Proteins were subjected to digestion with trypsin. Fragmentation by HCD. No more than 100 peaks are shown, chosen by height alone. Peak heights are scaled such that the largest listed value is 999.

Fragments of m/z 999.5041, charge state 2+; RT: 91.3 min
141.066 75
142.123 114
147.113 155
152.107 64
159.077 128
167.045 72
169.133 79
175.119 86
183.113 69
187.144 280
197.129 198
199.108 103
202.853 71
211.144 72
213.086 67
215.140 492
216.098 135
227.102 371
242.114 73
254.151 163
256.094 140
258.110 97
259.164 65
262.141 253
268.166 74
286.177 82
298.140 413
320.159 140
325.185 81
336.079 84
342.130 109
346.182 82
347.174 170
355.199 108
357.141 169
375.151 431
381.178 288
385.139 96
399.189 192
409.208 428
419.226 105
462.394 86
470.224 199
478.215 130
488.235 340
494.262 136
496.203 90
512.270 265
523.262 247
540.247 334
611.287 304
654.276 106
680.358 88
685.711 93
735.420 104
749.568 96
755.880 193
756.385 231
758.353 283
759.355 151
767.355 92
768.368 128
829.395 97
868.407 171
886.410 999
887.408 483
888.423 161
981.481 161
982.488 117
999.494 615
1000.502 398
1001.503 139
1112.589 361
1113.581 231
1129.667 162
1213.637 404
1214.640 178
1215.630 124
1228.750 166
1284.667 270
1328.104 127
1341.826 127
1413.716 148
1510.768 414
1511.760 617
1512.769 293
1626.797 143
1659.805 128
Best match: LTGTDPEATIIGAFAMFDK
How sure: 0.99
Also possible: none
Formula: C90H140N20O29S
Theoretical neutral mass: 1996.9816 Da
Precursor mass error: +6.0 ppm
Share of listed intensity explained: 69%
Bonds covered: 14 of 18
Residues the ladder does not order: L1-T2, G3-D5
Fragment annotation: 141.066 internal TG-H2O; 147.113 y1; 159.077 internal TG; 187.144 a2; 197.129 b2-H2O; 199.108 internal PE-CO; 213.086 internal DP; 215.140 b2; 227.102 internal PE; 254.151 b3-H2O; 262.141 y2; 268.166 internal ATI-H2O; 286.177 internal ATI; 298.140 internal PEA; 342.130 internal DPE; 347.174 internal GAFA; 355.199 b4-H2O; 375.151 internal TGTD; 399.189 internal PEAT; 409.208 y3; 470.224 b5-H2O; 488.235 b5; 512.270 internal PEATI; 540.247 y4; 611.287 y5; 755.880 y14²⁺; 756.385 y14²⁺ isotope; 758.353 y6; 759.355 y6 isotope; 767.355 b8-H2O; 829.395 y7; 868.407 b9-H2O; 886.410 b9; 887.408 b9 isotope; 981.481 b10-H2O; 982.488 b10-H2O isotope; 999.494 precursor²⁺; 1112.589 b11; 1213.637 y11; 1214.640 y11 isotope; 1284.667 y12; 1413.716 y13; 1510.768 y14; 1511.760 y14 isotope; 1512.769 y14 2nd isotope